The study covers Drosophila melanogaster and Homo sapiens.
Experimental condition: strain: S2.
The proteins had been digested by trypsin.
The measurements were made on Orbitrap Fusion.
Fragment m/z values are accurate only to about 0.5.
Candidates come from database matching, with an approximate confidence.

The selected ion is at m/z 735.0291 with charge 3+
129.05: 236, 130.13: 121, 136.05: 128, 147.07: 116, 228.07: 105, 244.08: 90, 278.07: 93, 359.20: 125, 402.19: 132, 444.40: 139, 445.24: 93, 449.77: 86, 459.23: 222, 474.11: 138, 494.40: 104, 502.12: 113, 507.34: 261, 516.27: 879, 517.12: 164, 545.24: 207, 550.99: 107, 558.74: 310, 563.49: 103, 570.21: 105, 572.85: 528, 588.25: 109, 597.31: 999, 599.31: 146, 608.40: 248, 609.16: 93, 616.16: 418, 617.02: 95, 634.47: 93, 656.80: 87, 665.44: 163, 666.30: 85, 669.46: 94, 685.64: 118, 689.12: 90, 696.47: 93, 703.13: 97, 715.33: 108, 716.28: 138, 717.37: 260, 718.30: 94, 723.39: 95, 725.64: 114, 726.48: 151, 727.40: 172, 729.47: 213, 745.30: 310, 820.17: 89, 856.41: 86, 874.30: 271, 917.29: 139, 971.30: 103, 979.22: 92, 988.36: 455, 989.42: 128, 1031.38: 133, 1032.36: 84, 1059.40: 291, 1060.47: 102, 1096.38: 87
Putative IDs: {"IDHTLHAENLANEEAANNVK": 0.99}
Mods: none; Mass error: -0.5 ppm; Cleavages seen: 11 of 19; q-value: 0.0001; Protein: U5 small nuclear ribonucleoprotein 200 kDa helicase (Brr2, Q9VUV9); Residues: 239-258; Neutral mass: 2202.065 Da; Order not shown by the fragments: I1-H6, A7-E8, N17-V19
Identified fragments:
147.07	y1
228.07	y2-H2O
359.20	b6++
459.23	b8++
474.11	y4
516.27	b9++
545.24	y5
572.85	b10++
599.31	b11-H2O++ or y6-NH3
608.40	b11++
616.16	y6
617.02	y6 iso1
665.44	b12++
717.37	b6
718.30	b6 iso1
745.30	y7
856.41	b16-H2O++ or y8-H2O
874.30	y8
917.29	b8
971.30	y9-NH3
988.36	y9
989.42	y9 iso1
1031.38	b9
1032.36	b9 iso1
1059.40	y10
1060.47	y10 iso1